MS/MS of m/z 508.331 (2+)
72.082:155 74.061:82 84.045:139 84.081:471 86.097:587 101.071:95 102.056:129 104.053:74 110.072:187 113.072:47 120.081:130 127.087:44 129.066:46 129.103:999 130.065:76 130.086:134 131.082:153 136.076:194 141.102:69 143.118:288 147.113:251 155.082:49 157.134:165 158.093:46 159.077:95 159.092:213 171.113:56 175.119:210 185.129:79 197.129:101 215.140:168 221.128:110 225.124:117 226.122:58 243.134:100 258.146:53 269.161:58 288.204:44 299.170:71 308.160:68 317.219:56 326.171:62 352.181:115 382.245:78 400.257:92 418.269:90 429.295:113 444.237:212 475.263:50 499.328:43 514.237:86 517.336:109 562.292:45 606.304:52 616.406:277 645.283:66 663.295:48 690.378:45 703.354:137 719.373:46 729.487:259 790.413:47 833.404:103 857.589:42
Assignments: 147.113 (y1), 317.219 (y3), 418.269 (y4), 517.336 (y5), 616.406 (y6), 729.487 (y7), 857.589 (y8), 429.295 (y8++), 159.077 (b2), 400.257 (b4), 499.328 (b5), 129.103 (y1-H2O), 130.086 (y1-NH3), 269.161 (b3-H2O), 382.245 (b4-H2O), 131.082 (a2), 258.146 (int. VTG), 72.082 (imm V), 74.061 (imm T), 84.081 (imm K-NH3), 86.097 (imm L/I)
Top hit: GTKLVVTGLK (confident, 99%)
Chemical formula: C46H86N12O13; Calculated monoisotopic mass: 1014.6437 Da; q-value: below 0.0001; Organism: Mus musculus; Observed mass: 1014.647 Da; Order not fixed by the main ion series: G1-T2, G8-L9

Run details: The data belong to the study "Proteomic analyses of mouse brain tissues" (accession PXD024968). Sample from Mus musculus. Cleaved with trypsin. Acquisition: HCD on Q Exactive HF.